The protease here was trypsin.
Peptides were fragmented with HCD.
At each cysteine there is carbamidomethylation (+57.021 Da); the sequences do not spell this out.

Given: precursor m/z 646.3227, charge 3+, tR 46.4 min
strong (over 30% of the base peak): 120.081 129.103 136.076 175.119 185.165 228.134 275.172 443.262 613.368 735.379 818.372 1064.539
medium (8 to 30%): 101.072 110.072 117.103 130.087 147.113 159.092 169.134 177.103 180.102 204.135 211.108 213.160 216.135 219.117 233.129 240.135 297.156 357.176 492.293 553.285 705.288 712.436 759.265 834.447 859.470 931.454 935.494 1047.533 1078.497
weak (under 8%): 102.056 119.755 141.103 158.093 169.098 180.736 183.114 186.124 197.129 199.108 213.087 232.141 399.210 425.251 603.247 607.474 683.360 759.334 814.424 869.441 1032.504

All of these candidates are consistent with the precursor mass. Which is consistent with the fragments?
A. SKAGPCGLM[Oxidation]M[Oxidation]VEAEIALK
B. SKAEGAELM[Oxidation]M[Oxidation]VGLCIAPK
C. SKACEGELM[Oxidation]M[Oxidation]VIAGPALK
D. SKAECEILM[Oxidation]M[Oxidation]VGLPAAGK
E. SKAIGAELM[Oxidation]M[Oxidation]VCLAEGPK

Chosen: D (SKAECEILM[Oxidation]M[Oxidation]VGLPAAGK). In terms of matched b and y ions, the counts are 2 for A, 2 for B, 2 for C, 12 for D and 2 for E.

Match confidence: 0.99
Explained peaks: 102.056 imm. E | 129.103 y1-H2O | 130.087 y1-NH3 | 147.113 y1 | 186.124 y2-H2O | 199.108 b2-NH3 | 204.135 y2 | 216.135 b2 | 240.135 int(PAA) | 275.172 y3 | 297.156 int(PAAG) | 443.262 y5 | 613.368 y7 | 705.288 b6 | 712.436 y8 | 818.372 b7 | 859.470 y9 | 931.454 b8 | 1078.497 b9